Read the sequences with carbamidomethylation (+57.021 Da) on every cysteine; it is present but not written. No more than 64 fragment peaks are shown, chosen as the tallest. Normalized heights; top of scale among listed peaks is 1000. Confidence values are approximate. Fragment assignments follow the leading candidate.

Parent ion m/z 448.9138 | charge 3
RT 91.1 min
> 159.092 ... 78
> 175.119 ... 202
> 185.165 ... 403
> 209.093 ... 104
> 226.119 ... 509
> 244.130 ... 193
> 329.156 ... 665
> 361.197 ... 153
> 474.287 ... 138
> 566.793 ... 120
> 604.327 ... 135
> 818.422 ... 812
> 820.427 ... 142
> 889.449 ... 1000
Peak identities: no ion series assigned
Suggested sequence: not identified
Neutral mass: 1343.720 Da

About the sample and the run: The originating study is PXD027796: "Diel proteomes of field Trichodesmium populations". Sample details: organism: Trichodesmium; material: colonies of mixed morphology; setting: open ocean surface, subtropical Atlantic; extract: SDS protein extract, tryptic digest. Peptides were produced with trypsin as the protease. Recorded on Q Exactive HF.